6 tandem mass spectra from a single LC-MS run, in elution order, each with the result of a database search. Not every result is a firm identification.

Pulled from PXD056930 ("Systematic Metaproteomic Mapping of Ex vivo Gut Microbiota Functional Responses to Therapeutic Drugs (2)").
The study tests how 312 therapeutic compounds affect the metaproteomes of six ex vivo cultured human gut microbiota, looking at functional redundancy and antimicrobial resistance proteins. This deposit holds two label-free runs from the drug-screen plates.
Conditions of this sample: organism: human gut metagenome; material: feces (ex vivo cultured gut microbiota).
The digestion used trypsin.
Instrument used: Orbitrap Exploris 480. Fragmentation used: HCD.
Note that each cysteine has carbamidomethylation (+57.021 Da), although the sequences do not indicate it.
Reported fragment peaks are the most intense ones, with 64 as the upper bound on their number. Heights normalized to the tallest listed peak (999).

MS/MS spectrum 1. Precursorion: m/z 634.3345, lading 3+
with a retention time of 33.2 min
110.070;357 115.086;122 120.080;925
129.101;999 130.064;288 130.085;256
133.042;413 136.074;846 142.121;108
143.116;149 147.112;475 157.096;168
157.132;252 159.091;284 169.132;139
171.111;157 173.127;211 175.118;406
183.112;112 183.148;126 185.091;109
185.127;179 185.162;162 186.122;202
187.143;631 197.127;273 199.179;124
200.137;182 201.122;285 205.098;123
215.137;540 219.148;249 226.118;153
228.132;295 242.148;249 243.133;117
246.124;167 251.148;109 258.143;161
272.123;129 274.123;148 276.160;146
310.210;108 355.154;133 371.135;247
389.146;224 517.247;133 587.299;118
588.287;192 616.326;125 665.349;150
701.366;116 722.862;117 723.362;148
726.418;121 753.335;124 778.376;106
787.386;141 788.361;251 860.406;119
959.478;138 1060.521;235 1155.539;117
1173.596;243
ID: LTLEN(deam)GVLTVERPSDEK
Posterior probability: 99%
Elemental formula: C81H137N21O31 | Observed mass: 1899.982 Da
Fragment ions:
129.101  y1-H2O
130.085  y1-NH3
147.112  y1
187.143  a2
197.127  b2-H2O
215.137  b2
258.143  y2-H2O
272.123  int(N(deam)GV)
310.210  b3-H2O
587.299  y10^2
665.349  y12^2
722.862  y13^2
723.362  y13^2 iso1
778.376  y14-H2O^2
787.386  y14^2
860.406  y7
959.478  y8
1060.521  y9
1173.596  y10

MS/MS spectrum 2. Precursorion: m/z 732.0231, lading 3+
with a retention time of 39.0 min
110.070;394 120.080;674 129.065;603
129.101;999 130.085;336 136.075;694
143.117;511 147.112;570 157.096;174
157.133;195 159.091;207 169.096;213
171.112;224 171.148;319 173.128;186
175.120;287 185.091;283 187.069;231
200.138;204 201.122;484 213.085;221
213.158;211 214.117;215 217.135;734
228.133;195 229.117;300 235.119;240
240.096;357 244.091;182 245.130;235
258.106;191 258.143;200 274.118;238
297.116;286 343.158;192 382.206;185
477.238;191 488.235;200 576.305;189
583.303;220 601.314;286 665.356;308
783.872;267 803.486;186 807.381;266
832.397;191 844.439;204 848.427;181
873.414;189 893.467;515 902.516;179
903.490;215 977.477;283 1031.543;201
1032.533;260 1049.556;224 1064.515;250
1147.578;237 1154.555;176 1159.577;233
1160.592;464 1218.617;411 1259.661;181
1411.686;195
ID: EQGITPHFQFDESLDTTVK as its M+2 isotope
Posterior probability: 90%
Competing matches: VNDEESIAGETGVDIYNLQK [5%]
Different peptides fit this precursor.
Elemental formula: C97H146N24O34 | Observed mass: 2193.047 Da (M+2 peak)
Fragment ions for the first candidate:
110.070  imm H
120.080  imm F
129.101  y1-H2O
130.085  y1-NH3
147.112  y1
240.096  b2-H2O
258.106  b2
297.116  b3-H2O
382.206  y7^2
783.872  y13^2
832.397  y14^2
1154.555  y10

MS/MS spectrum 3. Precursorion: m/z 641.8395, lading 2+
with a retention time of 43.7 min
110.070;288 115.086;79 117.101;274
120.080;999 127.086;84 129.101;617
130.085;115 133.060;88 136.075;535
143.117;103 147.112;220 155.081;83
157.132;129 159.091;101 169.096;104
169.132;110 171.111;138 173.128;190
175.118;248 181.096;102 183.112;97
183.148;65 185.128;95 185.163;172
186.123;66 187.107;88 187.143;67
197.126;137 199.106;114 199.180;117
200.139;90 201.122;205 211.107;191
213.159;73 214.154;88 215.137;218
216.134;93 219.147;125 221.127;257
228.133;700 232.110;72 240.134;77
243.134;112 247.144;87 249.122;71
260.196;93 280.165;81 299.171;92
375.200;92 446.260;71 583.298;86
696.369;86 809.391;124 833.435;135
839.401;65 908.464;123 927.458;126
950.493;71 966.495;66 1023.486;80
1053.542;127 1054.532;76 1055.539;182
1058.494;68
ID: VQFVADEFSKL
Posterior probability: 60%
Observed mass: 1281.664 Da
Fragment ions:
120.080  imm F
200.139  a2
211.107  b2-NH3
228.133  b2
260.196  y2
375.200  b3
583.298  y10-H2O^2
809.391  y7
908.464  y8
1023.486  b9
1055.539  y9

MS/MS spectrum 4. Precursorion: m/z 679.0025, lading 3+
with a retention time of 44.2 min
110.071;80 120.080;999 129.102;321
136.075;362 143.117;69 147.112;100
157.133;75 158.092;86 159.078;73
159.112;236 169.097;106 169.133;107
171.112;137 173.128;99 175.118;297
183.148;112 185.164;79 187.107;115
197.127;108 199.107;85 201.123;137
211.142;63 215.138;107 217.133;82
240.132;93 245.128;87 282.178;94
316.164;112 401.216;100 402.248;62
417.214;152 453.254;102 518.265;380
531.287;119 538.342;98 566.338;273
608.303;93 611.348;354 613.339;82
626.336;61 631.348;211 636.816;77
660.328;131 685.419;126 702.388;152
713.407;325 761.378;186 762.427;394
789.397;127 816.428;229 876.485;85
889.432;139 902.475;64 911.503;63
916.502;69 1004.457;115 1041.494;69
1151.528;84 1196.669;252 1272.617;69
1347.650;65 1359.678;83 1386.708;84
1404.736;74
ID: NGVPFATPVFDGATEEQVR as its M+1 isotope
Posterior probability: 85%
Competing matches: N(deam)GVPFATPVFDGATEEQVR [10%]
The extra dalton could be deamidation or an isotope peak.
Elemental formula: C90H136N24O30 | Observed mass: 2033.986 Da (M+1 peak)
Fragment ions for the first candidate:
120.080  imm F
158.092  y1-NH3
175.118  y1
316.164  int(PFA)
401.216  int(GVPF)
402.248  y3
417.214  int(PFAT)
531.287  y4
660.328  y5
761.378  y6
889.432  y8
1004.457  y9
1151.528  y10
1347.650  y12

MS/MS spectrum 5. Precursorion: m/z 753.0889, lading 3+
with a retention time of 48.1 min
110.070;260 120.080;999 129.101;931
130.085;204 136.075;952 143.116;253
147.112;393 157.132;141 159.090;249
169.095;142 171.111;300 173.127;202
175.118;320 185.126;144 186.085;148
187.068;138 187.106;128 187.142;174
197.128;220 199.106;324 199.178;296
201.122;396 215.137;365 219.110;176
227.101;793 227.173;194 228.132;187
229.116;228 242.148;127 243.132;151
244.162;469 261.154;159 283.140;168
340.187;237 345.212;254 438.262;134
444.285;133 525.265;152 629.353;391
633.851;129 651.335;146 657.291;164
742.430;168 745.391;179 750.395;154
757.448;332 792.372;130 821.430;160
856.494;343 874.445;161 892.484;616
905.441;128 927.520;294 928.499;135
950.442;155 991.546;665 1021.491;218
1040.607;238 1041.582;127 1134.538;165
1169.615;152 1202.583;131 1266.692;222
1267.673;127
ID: VSVN(deam)HLVAAVPELANIANVTPK
Posterior probability: 95%
Elemental formula: C101H169N27O31 | Observed mass: 2256.245 Da
Fragment ions:
110.070  imm H
129.101  y1-H2O
130.085  y1-NH3
147.112  y1
169.095  b2-H2O
187.106  b2
242.148  int(VAA)
244.162  y2
340.187  int(PEL)
345.212  y3
444.285  y4
525.265  int(PELAN)
629.353  y6
633.851  y12^2
651.335  b6
742.430  y7
750.395  b7
821.430  b8
856.494  y8
892.484  b9
927.520  y9
991.546  b10
1040.607  y10
1266.692  y12

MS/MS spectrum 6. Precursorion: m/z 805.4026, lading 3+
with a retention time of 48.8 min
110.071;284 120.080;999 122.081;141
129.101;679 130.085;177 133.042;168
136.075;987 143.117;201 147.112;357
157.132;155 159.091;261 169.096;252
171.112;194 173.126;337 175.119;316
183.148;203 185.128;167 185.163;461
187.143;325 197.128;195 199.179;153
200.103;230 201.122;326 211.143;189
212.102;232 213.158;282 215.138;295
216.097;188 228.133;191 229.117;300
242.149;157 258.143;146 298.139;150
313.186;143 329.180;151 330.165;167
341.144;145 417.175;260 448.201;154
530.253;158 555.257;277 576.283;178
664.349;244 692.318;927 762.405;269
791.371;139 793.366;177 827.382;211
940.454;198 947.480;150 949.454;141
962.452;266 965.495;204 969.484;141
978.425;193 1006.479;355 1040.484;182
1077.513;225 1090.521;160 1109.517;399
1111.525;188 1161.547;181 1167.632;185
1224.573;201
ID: LVDDSPEALAQLAQGNVPFGDEK as its M+1 isotope
Posterior probability: 98%
Elemental formula: C105H165N27O38 | Observed mass: 2413.186 Da (M+1 peak)
Fragment ions:
120.080  imm F
129.101  y1-H2O
130.085  y1-NH3
147.112  y1
185.163  a2
213.158  b2
258.143  y2-H2O
298.139  y5^2
313.186  int(LAQ)
417.175  int(PFGD)
448.201  y4
692.318  y6
827.382  b8
940.454  b9
962.452  y9
1090.521  y10
1161.547  y11